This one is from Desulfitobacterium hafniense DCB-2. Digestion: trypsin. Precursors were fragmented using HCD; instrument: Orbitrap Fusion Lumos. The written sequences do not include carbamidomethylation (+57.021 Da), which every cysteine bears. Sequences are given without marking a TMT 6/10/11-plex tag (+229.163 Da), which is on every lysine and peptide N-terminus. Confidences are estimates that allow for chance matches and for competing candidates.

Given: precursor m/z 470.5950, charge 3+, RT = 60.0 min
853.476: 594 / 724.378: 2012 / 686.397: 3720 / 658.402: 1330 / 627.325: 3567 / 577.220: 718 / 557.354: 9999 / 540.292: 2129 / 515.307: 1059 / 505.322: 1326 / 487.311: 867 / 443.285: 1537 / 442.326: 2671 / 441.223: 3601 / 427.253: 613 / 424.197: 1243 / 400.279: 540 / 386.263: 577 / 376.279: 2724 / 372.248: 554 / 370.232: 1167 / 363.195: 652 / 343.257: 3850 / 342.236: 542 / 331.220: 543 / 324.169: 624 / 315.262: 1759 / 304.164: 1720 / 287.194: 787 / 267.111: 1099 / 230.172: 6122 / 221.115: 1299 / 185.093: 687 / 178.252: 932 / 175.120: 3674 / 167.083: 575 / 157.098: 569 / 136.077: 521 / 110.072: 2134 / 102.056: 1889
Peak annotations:
| m/z | ion |
|---|---|
| 175.120 | y1 +R |
| 304.164 | y2 +E |
| 441.223 | y3 +H |
| 221.115 | y3^2 |
| 540.292 | y4 +V |
| 627.325 | y5 +S |
| 724.378 | y6 +P |
| 343.257 | b1 +I |
| 442.326 | b2 +V |
| 557.354 | b3 +D |
| 686.397 | b4 +E |
| 424.197 | y3-17 |
| 315.262 | a1 |
| 658.402 | a4 |
| 157.098 | internal PS-28 |
| 167.083 | internal PS-18 |
| 185.093 | internal PS |
| 267.111 | internal HE |
| 324.169 | internal SVH |
| 102.056 | imm. E |
| 110.072 | imm. H |
| 230.172 | cleaved tag |
First choice: IVDEPSVHER, 99%
Modifications: only the fixed ones; Molecular formula: C58[13C]4H101N16[15N]O20; Precursor mass error: +8.4 ppm; Share of listed intensity explained: 78%; Bonds covered: 9 of 9; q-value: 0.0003; Source protein: Phosphoenolpyruvate carboxykinase (ATP) (pckA, B8FZX0); Protein's organism: Desulfitobacterium hafniense; Cleavage: one end was not made by the enzyme; Order not fixed by the main ion series: none